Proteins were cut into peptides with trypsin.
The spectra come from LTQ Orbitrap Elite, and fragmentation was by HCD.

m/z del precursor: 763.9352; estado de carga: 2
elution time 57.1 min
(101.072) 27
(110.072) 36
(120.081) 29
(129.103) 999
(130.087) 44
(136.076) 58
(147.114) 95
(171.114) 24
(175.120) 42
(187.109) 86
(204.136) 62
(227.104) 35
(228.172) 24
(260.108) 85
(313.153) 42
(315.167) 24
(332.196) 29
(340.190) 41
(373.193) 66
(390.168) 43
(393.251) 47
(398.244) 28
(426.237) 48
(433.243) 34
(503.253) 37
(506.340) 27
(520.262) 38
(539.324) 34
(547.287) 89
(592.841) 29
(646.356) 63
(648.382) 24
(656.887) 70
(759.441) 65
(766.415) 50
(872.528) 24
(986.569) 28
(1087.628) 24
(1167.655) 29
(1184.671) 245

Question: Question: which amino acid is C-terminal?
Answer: K, that is, lysine.

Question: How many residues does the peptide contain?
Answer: The peptide is 14 residues long.

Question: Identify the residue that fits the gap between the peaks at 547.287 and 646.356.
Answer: Difference 99.069, in line with valine (V) (residue mass 99.068).

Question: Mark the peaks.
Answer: immonium Q 101.072, y1-H2O 129.103, y1-NH3 130.087, y1 147.114, a2 187.109, y2 204.136, internal-PTN 313.153, y3-NH3 315.167, y3 332.196, internal-PTNI 426.237, y4 433.243, internal-PTNIL 539.324, y5 547.287, y11++ 592.841, y6 646.356, y12++ 656.887, y7 759.441, y8 872.528, y9 986.569, y10 1087.628, y11-NH3 1167.655, y11 1184.671

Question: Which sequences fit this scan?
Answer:
- DVKPTNILVNTQGK: firm, 99%